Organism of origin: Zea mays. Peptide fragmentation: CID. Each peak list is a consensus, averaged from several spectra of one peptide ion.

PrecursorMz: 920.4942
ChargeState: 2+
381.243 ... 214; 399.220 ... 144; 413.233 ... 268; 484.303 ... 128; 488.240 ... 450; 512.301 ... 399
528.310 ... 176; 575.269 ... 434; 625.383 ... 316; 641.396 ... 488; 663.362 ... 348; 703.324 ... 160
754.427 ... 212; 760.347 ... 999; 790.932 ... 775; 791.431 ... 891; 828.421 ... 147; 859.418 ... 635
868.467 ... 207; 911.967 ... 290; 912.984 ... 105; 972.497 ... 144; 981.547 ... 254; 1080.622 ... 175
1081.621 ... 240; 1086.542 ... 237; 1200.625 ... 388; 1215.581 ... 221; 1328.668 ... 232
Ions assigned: 488.240 = y(4), 575.269 = y(5), 703.324 = y(6), 760.347 = y(7), 859.418 = y(8), 972.497 = y(9), 1086.542 = y(10), 1215.581 = y(11), 1328.668 = y(12), 828.421 = y(15)++, 413.233 = b(4), 512.301 = b(5), 625.383 = b(6), 754.427 = b(7), 868.467 = b(8), 981.547 = b(9), 1080.622 = b(10), 484.303 = a(5), 911.967 = precursor-NH3++
First choice: ALLDVLENLVGQSPTDR
Probability correct: 99%
Competing matches: none
PTMs: none | Elemental formula: C79H134N22O28 | Monoisotopic mass: 1838.9738 Da | Residues whose order the peaks leave open: A1-L2, L3-D4, P14-R17